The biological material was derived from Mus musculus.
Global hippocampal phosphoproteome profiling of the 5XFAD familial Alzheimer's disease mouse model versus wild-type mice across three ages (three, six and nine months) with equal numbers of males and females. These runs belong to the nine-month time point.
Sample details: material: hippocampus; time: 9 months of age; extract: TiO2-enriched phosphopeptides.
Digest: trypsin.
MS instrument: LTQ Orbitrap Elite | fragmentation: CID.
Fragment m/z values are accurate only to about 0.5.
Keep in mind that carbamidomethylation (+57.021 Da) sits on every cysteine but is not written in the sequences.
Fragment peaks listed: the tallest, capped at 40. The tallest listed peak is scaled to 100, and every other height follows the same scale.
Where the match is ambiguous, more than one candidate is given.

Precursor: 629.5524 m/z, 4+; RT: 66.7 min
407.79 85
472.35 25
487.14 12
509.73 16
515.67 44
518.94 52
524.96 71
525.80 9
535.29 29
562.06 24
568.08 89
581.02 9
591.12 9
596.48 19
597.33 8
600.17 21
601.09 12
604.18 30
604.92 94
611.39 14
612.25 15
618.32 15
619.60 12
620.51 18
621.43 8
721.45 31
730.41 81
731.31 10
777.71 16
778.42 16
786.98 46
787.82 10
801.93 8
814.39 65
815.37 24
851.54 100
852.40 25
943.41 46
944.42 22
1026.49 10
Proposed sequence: DRSSSAPNVHINT[Phospho]IEPVNIDEK
Assignment confidence: tentative
Other contenders: DRSSS[Phospho]APNVHINTIEPVNIDEK (speculative); DRSS[Phospho]SAPNVHINTIEPVNIDEK (speculative); DRS[Phospho]SSAPNVHINTIEPVNIDEK (speculative)
The peaks do not settle the modification site.
Species: Mus musculus
Observed mass: 2514.180 Da
Labelled peaks for the leading candidate:
407.79 85 unknown
472.35 25 y8++
487.14 12 y4-NH3+ or b13+++
509.73 16 unknown
515.67 44 unknown
518.94 52 unknown
524.96 71 b14+++
525.80 9 unknown
535.29 29 unknown
562.06 24 unknown
568.08 89 unknown
581.02 9 unknown
591.12 9 unknown
596.48 19 unknown
597.33 8 unknown
600.17 21 unknown
601.09 12 unknown
604.18 30 b6+
604.92 94 precursor-H3PO4++++
611.39 14 unknown
612.25 15 unknown
618.32 15 y5+
619.60 12 unknown
620.51 18 unknown
621.43 8 unknown
721.45 31 b13-H2O++
730.41 81 b13++
731.31 10 unknown
777.71 16 unknown
778.42 16 unknown
786.98 46 b14++
787.82 10 unknown
801.93 8 unknown
814.39 65 y7+
815.37 24 unknown
851.54 100 unknown
852.40 25 unknown
943.41 46 y8+
944.42 22 y8+ M+1
1026.49 10 unknown